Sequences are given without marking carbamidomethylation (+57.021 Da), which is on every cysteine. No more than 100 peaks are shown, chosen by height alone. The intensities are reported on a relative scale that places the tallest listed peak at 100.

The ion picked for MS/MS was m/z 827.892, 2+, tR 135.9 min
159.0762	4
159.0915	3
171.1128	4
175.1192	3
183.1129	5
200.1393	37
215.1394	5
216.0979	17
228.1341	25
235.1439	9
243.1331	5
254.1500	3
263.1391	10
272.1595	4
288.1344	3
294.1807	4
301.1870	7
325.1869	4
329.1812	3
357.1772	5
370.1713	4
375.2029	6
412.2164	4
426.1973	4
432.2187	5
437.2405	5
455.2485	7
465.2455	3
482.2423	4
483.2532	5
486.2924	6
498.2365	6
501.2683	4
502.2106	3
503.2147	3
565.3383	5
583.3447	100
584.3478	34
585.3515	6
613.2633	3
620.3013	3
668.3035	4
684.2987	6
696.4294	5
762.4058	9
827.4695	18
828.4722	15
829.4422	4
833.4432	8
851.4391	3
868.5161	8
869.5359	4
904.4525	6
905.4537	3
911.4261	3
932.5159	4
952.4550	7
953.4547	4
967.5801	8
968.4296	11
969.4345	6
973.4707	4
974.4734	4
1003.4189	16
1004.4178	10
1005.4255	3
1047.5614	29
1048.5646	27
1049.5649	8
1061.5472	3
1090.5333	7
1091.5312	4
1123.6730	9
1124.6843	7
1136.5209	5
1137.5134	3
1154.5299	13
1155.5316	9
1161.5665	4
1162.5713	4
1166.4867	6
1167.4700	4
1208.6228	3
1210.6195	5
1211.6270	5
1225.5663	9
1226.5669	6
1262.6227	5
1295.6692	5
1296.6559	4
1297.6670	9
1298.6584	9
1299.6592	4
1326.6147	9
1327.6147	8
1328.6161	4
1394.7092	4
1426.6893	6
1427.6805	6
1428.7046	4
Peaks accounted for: 294.1807 y2 | 498.2365 y4 | 613.2633 y5 | 684.2987 y6 | 911.4261 y8 | 1154.5299 y10 | 1225.5663 y11 | 1326.6147 y12 | 159.0762 b2 | 216.0979 b3 | 329.1812 b4 | 501.2683 b6 | 620.3013 y6-64 | 904.4525 y9-64 | 1090.5333 y10-64 | 1136.5209 y10-18 | 1161.5665 y11-64 | 1262.6227 y12-64 | 412.2164 b5-18 | 483.2532 b6-18 | 301.1870 a4 | 159.0915 immonium W | 905.4537 y9-64 M+1 | 1091.5312 y10-64 M+1 | 1155.5316 y10 M+1 | 1162.5713 y11-64 M+1 | 1226.5669 y11 M+1 | 1327.6147 y12 M+1 | 1328.6161 y12 M+2
Proposed sequence: SAGLTAWGNIADGM(ox)FK
Confidence: fairly confident
Bond coverage: 10 of 15
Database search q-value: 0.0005
Observed mass: 1653.769 Da

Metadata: Organism: Aquifex aeolicus. Experimental condition: strain: VF5; material: cells; medium: SME mineral medium with thiosulfate under H2/CO2; time: late exponential phase; extract: total protein extract (5% SDS), S-Trap digestion. Digestion enzyme: trypsin. Spectra were acquired by HCD fragmentation; the instrument was Q Exactive.